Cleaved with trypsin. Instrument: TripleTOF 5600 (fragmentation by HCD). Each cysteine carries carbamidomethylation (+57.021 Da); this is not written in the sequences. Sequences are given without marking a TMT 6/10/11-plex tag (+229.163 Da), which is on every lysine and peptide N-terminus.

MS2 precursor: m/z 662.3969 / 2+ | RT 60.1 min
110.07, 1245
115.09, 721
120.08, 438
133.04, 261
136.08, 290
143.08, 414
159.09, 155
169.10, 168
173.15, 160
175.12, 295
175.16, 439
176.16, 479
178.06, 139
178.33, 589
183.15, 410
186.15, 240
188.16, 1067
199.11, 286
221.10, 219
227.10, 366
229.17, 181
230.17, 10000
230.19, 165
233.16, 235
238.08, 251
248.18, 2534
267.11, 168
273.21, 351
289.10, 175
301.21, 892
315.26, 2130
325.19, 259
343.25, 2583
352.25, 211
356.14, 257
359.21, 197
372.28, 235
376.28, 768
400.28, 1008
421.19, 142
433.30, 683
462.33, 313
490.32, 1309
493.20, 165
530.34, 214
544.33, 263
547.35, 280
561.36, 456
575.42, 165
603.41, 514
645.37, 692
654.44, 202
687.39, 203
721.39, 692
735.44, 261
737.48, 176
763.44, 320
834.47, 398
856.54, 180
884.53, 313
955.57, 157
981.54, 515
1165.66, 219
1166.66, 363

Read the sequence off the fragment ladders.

Precursor at m/z 662.3969 and 2+, hence neutral mass 1322.779 Da.

y ions, from the C-terminus, starting at water plus a proton (19.018):
y1 376.28: +357.26 = K(+229.16)
y2 433.30: +57.02 = G
y3 561.36: +128.06 = Q
y4 721.39: +160.03 = C(+57.02)
y5 834.47: +113.08 = L/I
y6 981.54: +147.07 = F
Between the last y ion and the whole peptide (MH+): 342.25 = L/I with the terminal +229.16

b-ion ladder, read starting at the N-terminus, from a single proton (1.007):
b1 343.25: +342.24 = L/I with the terminal +229.16
b2 490.32: +147.07 = F
b3 603.41: +113.09 = L/I
b4 763.44: +160.03 = C(+57.02)
From: last b ion; to: whole peptide (MH+ - H2O); difference: 542.34 = a gap of unknown composition

The match is IFLCQGK (calculated mass 1322.779 Da). Note that the steps do not separate L from I.

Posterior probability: 0.99
Fragment ions:
- 120.08: imm. F
- 133.04: imm. C(cam)
- 230.17: intact tag
- 315.26: a1
- 343.25: b1
- 376.28: y1
- 421.19: int. FLC
- 433.30: y2
- 462.33: a2
- 490.32: b2
- 544.33: y3-NH3
- 561.36: y3
- 575.42: a3
- 603.41: b3
- 721.39: y4
- 735.44: a4
- 763.44: b4
- 834.47: y5
- 981.54: y6